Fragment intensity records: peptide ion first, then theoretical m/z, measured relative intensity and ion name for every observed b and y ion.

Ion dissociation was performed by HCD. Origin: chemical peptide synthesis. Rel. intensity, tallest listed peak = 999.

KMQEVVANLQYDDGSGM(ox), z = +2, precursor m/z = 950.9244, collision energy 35
166.053	999	y1
223.075	841	y2
260.143	44	b2
310.107	247	y3
367.128	121	y4
388.201	94	b3
482.155	110	y5
517.244	126	b4
597.182	67	y6
616.312	242	b5
715.381	244	b6
760.245	91	y7
786.418	200	b7
900.461	103	b8
1013.545	105	b9

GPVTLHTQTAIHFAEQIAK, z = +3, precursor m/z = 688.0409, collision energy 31
147.113	631	y1
155.081	196	b2
218.150	452	y2
254.150	126	b3
331.234	151	y3
355.198	180	b4
468.282	174	b5
472.253	698	y8^2
560.311	192	b11^2
588.335	111	y5
605.341	149	b6
614.838	125	y11^2
628.841	395	b12^2
659.372	272	y6
678.867	251	y12^2
702.375	156	b13^2
729.391	548	y13^2
797.920	999	y14^2
802.415	209	b15^2
806.441	677	y7
854.462	586	y15^2
866.444	646	b16^2
904.986	151	y16^2
922.986	170	b17^2
943.500	528	y8
1006.532	234	b10
1119.616	487	b11

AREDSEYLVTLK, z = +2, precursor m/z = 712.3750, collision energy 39
147.113	473	y1
228.146	44	b2
260.197	215	y2
344.648	16	b6^2
357.188	18	b3
361.245	175	y3
426.180	47	b7^2
460.313	50	y4
472.215	273	b4
482.722	24	b8^2
559.247	53	b5
573.397	5	y5
582.780	32	b10^2
688.290	669	b6
736.460	6	y6
851.353	999	b7
952.535	8	y8
964.437	764	b8
1063.505	191	b9
1164.553	100	b10
1277.637	15	b11

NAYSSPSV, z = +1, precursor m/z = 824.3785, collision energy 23
186.087	73	b2
205.118	20	y2
302.171	999	y3
349.151	393	b3
389.203	381	y4
436.183	99	b4
476.235	211	y5
523.215	352	b5
620.267	38	b6
639.298	196	y6
707.299	62	b7
710.336	33	y7

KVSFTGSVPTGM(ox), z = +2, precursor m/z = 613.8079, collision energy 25
166.053	148	y1
223.075	224	y2
228.171	13	b2
315.203	15	b3
324.122	62	y3
421.175	999	y4
452.250	4	b9^2
462.271	27	b4
520.244	55	y5
531.285	7	b11^2
563.319	36	b5
607.276	6	y6
620.340	17	b6
664.297	20	y7
707.372	56	b7
765.345	29	y8
806.441	696	b8
903.493	24	b9
912.413	8	y9
999.445	6	y10
1004.541	110	b10
1061.563	73	b11

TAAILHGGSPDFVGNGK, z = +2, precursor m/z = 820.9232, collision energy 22
147.113	497	y1
173.092	59	b2
204.134	155	y2
244.129	224	b3
318.177	99	y3
357.213	502	b4
375.199	373	y4
470.297	368	b5
474.267	114	y5
584.293	44	b12^2
586.278	600	y12^2
607.356	720	b6
621.336	308	y6
642.820	672	y13^2
664.378	205	b7
719.360	45	b15^2
721.399	129	b8
734.881	349	y15^2
747.870	108	b16^2
808.431	309	b9
833.415	312	y8
920.447	78	y9
977.469	217	y10
1020.511	242	b11
1034.490	999	y11
1167.579	141	b12
1171.549	823	y12
1266.648	373	b13
1284.633	396	y13
1323.669	71	b14
1437.712	105	b15

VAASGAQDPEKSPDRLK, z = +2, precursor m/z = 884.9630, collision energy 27
242.150	32	b3
329.182	47	b4
386.203	67	b5
416.298	178	y3
457.241	58	b6
585.299	51	b7
628.378	79	y5
692.365	70	y12^2
700.326	531	b8
715.410	170	y6
720.876	67	y13^2
755.368	56	b15^2
764.392	136	y14^2
799.910	250	y15^2
811.910	133	b16^2
835.429	83	y16^2
843.505	97	y7
926.421	50	b10
1054.516	49	b11
1069.600	999	y9
1141.548	85	b12
1184.627	96	y10
1312.686	67	y11
1353.628	118	b14
1383.723	42	y12
1440.744	43	y13

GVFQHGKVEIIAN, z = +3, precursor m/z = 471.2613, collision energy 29
133.061	999	y1
157.097	159	b2
204.098	195	y2
427.238	62	b8^2
491.759	244	b9^2
548.301	563	b10^2
569.283	71	b5
604.843	61	b11^2
754.399	70	b7
982.510	179	b9
1095.595	104	b10

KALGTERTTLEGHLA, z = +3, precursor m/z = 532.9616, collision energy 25
200.139	78	b2
203.139	194	y2
313.223	61	b3
397.219	54	y4
600.833	102	b11^2
614.320	69	y11^2
629.344	203	b12^2
642.831	287	y12^2
697.873	999	b13^2
699.373	638	y13^2
734.891	679	y14^2

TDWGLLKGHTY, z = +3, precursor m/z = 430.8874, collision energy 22
182.081	57	y1
217.082	235	b2
283.129	81	y2
303.156	10	y5^2
359.698	14	y6^2
403.161	8	b3
416.240	18	y7^2
420.188	5	y3
444.751	158	y8^2
460.183	13	b4
477.209	31	y4
504.767	76	b9^2
537.790	999	y9^2
555.291	26	b10^2
573.267	16	b5
595.304	690	y10^2
605.304	48	y5
718.388	42	y6
831.472	13	y7
888.494	45	y8

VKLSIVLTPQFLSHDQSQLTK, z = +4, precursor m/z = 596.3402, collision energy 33
147.113	95	y1
228.171	80	b2
248.160	174	y2
271.189	9	b5^2
320.723	23	b6^2
341.255	40	b3
361.245	66	y3
377.265	13	b7^2
427.789	28	b8^2
428.287	55	b4
478.743	68	y8^2
489.303	23	y4
510.263	581	y13^3
522.259	108	y9^2
541.371	216	b5
543.946	34	y14^3
578.801	86	y10^2
640.439	363	b6
652.336	354	y11^2
704.394	95	y6
716.365	128	y12^2
753.523	194	b7
764.891	999	y13^2
815.415	186	y14^2
819.421	155	y7
854.571	65	b8
871.957	37	y15^2
956.480	98	y8
1043.512	220	y9
1156.596	91	y10
1303.664	106	y11
1431.723	12	y12
1528.775	11	y13

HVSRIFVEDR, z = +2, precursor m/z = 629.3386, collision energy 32
175.119	999	y1
237.135	209	b2
290.146	224	y2
419.188	34	y3
480.268	54	b4
511.275	55	y8^2
542.283	37	b9^2
560.809	41	y9^2
665.325	56	y5
740.420	25	b6
778.409	68	y6
839.489	36	b7
968.531	149	b8
1021.543	25	y8
1083.558	471	b9

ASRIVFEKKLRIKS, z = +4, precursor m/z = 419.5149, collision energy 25
106.050	207	y1
159.076	24	b2
214.634	29	b4^2
234.145	25	y2
264.169	86	b5^2
291.540	92	y7^3
308.711	20	y5^2
315.178	73	b3
337.703	20	b6^2
372.758	118	y6^2
383.577	280	y9^3
428.262	297	b4
436.806	377	y7^2
501.327	324	y8^2
506.328	103	y12^3
524.003	385	b13^3
527.330	354	b5
535.338	801	y13^3
574.861	999	y9^2
616.414	67	y5
624.395	80	y10^2
674.398	99	b6
744.509	63	y6
803.441	65	b7

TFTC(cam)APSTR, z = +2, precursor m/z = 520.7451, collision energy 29
175.119	172	y1
249.123	322	b2
350.171	75	b3
460.251	630	y4
531.289	417	y5
691.319	517	y6
792.367	999	y7